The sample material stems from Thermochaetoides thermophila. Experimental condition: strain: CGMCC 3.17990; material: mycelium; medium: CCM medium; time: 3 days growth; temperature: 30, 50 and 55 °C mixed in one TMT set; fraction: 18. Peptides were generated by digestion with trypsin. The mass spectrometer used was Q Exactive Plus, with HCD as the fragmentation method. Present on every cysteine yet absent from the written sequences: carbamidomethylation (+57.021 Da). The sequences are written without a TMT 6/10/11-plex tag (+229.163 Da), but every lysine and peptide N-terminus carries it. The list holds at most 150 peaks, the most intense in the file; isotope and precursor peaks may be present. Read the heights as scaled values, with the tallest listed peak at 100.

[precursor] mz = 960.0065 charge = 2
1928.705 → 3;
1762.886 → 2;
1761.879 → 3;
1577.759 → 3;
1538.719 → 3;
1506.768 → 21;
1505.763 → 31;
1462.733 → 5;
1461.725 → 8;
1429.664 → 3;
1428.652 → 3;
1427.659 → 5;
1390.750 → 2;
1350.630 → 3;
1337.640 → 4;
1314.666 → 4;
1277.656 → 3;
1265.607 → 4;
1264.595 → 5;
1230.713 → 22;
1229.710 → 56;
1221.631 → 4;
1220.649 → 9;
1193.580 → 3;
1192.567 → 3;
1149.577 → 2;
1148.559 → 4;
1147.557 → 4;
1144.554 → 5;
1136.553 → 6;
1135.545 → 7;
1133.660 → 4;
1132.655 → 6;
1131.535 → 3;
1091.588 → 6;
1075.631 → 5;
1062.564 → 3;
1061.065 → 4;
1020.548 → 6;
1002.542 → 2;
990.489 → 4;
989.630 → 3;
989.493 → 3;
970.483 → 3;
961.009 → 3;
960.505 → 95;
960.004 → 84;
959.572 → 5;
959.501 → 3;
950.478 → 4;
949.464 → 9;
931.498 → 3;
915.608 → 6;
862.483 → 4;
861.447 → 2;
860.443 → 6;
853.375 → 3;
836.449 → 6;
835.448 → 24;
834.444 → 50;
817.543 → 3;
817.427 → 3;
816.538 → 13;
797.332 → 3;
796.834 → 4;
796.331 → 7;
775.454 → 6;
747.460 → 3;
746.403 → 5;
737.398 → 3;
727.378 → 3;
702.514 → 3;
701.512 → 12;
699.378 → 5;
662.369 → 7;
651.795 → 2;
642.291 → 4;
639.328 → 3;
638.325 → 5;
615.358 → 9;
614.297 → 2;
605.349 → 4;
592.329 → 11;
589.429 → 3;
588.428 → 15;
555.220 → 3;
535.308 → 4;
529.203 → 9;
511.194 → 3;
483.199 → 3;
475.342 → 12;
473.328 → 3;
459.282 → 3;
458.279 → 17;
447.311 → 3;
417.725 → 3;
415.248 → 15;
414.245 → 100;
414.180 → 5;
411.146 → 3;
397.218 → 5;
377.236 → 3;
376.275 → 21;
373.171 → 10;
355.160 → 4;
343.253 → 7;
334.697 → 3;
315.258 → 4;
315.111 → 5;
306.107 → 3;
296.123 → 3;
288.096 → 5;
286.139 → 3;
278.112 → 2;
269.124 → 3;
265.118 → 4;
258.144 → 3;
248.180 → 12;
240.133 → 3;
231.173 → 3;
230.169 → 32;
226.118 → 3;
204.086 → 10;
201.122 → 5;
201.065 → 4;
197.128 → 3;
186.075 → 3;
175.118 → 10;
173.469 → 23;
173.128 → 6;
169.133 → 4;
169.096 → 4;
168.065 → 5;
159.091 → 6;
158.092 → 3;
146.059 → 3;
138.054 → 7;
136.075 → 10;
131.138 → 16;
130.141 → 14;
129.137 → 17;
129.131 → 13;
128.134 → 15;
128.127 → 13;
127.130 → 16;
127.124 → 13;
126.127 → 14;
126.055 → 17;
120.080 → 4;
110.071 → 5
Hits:
1. LDFGLSSAAEGLDPAAR, almost certain
Molecular formula: C81[13C]4H136N21[15N]O28; Monoisotopic mass: 1917.9999 Da; Precursor error: -0.8 ppm; Cleavages seen: 14 of 16; Protein match: Glucose-6-phosphate 1-epimerase (CTHT_0058850, G0SCY8); Species: Chaetomium thermophilum; Order not shown by the fragments: P14-A16
Fragment matches: y4 at 414.245, parent^2 isotope at 960.505, parent^2 at 960.004, cleaved tag at 230.169, b13 at 1505.763, b13 isotope at 1506.768, reporter at 129.137, b2 at 458.279, reporter at 127.130, reporter at 131.138, y4 isotope at 415.248, reporter at 128.134, reporter at 126.127, reporter at 130.141, reporter at 127.124, reporter at 128.127, reporter at 129.131, y1 at 175.118, y15 at 1461.725, b1 at 343.253, b4 at 662.369, b5 at 775.454, b8 at 1020.548, b9 at 1091.588, y7 at 699.378, y12 at 1144.554, y4-NH3 at 397.218, y15 isotope at 1462.733, y14 at 1314.666, b6 at 862.483, a1 at 315.258, b3 at 605.349, imm F at 120.080, DPAA internal at 355.160, a5 at 747.460, parent^2 2nd isotope at 961.009, b11 at 1277.656, PAA internal at 240.133, y1-NH3 at 158.092, GLD internal at 286.139, GLS internal at 258.144, b7-H2O at 931.498, y10 at 970.483, b2 isotope at 459.282, cleaved tag isotope at 231.173, b12 at 1390.750, b8-H2O at 1002.542